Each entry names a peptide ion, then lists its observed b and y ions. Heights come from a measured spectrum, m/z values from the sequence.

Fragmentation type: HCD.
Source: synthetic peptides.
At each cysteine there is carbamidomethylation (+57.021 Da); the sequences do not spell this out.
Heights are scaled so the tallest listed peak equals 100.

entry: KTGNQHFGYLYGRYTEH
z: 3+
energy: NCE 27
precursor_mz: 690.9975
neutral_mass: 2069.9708
mzs: [156.077, 230.150, 285.119, 333.670, 386.167, 401.214, 407.204, 435.714, 463.212, 517.246, 519.754, 529.273, 549.230, 573.788, 601.285, 629.796, 655.320, 666.332, 703.330, 705.331, 761.881, 762.353, 771.860, 813.400, 835.889, 843.413, 870.422, 892.911, 893.937, 921.421, 925.416, 958.458, 971.945, 1033.485, 1038.500, 1146.569, 1201.564, 1258.585]
intensities: [100, 4, 6, 10, 2, 1, 8, 17, 7, 24, 6, 3, 2, 17, 3, 6, 7, 19, 14, 2, 2, 22, 13, 3, 3, 1, 2, 2, 6, 19, 27, 44, 31, 3, 10, 1, 2, 9]
annotation: ["y1", "b2", "y2", "b6++", "y3", "b4", "b7++", "b8++", "y7++", "b9++", "y8++", "b5", "y4", "b10++", "y9++", "y10++", "b11++", "b6", "y11++", "y5", "b13++", "y6", "y12++", "b7", "y13++", "b14++", "b8", "y14++", "b15++", "y15++", "y7", "b16++", "y16++", "b9", "y8", "b10", "y9", "y10"]

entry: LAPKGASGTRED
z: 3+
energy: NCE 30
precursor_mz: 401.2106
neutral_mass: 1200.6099
mzs: [134.045, 185.128, 419.188, 460.725, 509.252, 520.236, 544.770, 577.258, 664.290, 735.327, 792.348, 920.443]
intensities: [5, 23, 3, 48, 73, 5, 20, 15, 18, 10, 100, 15]
annotation: ["y1", "b2", "y3", "y9++", "y10++", "y4", "y11++", "y5", "y6", "y7", "y8", "y9"]

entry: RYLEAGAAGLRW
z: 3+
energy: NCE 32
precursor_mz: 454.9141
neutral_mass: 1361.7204
mzs: [205.097, 281.653, 301.674, 317.171, 320.172, 345.682, 361.198, 433.256, 474.282, 531.304, 562.298, 579.823, 602.341, 633.336, 673.378, 690.357, 730.399, 761.394, 801.437, 889.453]
intensities: [2, 4, 5, 7, 6, 4, 8, 17, 14, 100, 63, 3, 80, 15, 16, 87, 23, 43, 6, 2]
annotation: ["y1", "b4++", "y5++", "b5++", "b2", "b6++", "y2", "b3", "y3", "y4", "b4", "b11++", "y5", "b5", "y6", "b6", "y7", "b7", "y8", "b9"]

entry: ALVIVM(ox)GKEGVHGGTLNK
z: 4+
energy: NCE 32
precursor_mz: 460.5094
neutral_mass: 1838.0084
mzs: [147.113, 185.128, 261.156, 284.197, 363.698, 374.240, 413.233, 441.743, 448.563, 475.287, 481.586, 489.266, 506.265, 519.280, 552.303, 570.312, 589.330, 598.823, 672.340, 700.406, 721.875, 726.389, 778.417, 825.458, 882.479, 884.493, 1011.522, 1139.617, 1196.638]
intensities: [37, 100, 33, 12, 40, 6, 1, 7, 26, 4, 77, 2, 7, 43, 25, 9, 55, 67, 93, 1, 79, 31, 10, 3, 17, 2, 17, 2, 11]
annotation: ["y1", "b2", "y2", "b3", "y7++", "y3", "y8++", "y9++", "y13+++", "y4", "y14+++", "b15+++", "y10++", "y15+++", "y16+++", "y11++", "y6", "y12++", "y13++", "b7", "y14++", "y7", "y15++", "y8", "y9", "y17++", "y10", "y11", "y12"]

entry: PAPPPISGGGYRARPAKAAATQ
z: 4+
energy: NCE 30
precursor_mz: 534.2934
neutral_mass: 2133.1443
mzs: [147.076, 169.097, 248.124, 266.150, 363.203, 460.255, 492.269, 521.278, 591.324, 623.674, 656.025, 679.704, 737.897, 773.418, 781.413, 837.955, 886.482, 935.008]
intensities: [30, 35, 9, 4, 3, 2, 100, 1, 34, 72, 56, 2, 1, 1, 3, 2, 13, 9]
annotation: ["y1", "b2", "y2", "b3", "b4", "b5", "y15+++", "y16+++", "y18+++", "y19+++", "y20+++", "y21+++", "y15++", "b16++", "y16++", "y17++", "y18++", "y19++"]

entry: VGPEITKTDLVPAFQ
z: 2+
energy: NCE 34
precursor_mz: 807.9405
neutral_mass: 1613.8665
mzs: [147.076, 254.150, 294.145, 365.182, 383.193, 462.235, 471.251, 496.277, 561.303, 597.324, 725.419, 826.467, 941.494, 1018.557, 1054.578, 1119.604, 1153.646, 1321.736]
intensities: [54, 2, 99, 10, 10, 100, 2, 9, 5, 5, 8, 5, 11, 1, 20, 1, 28, 4]
annotation: ["y1", "b3", "y2", "y3", "b4", "y4", "b9++", "b5", "y5", "b6", "b7", "b8", "b9", "y9", "b10", "y10", "b11", "b13"]

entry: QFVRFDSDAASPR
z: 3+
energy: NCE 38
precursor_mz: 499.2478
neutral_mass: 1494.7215
mzs: [136.589, 175.119, 180.106, 272.172, 276.134, 339.690, 359.204, 430.241, 440.719, 501.278, 561.270, 610.805, 616.305, 678.372, 684.339, 703.337, 793.399, 818.364, 880.431, 965.432, 995.458]
intensities: [2, 40, 2, 53, 2, 4, 65, 100, 2, 95, 16, 45, 25, 3, 21, 24, 2, 6, 2, 7, 4]
annotation: ["y2++", "y1", "y3++", "y2", "b2", "b5++", "y3", "y4", "b7++", "y5", "y10++", "y11++", "y6", "b5", "y12++", "y7", "b6", "y8", "b7", "y9", "b8"]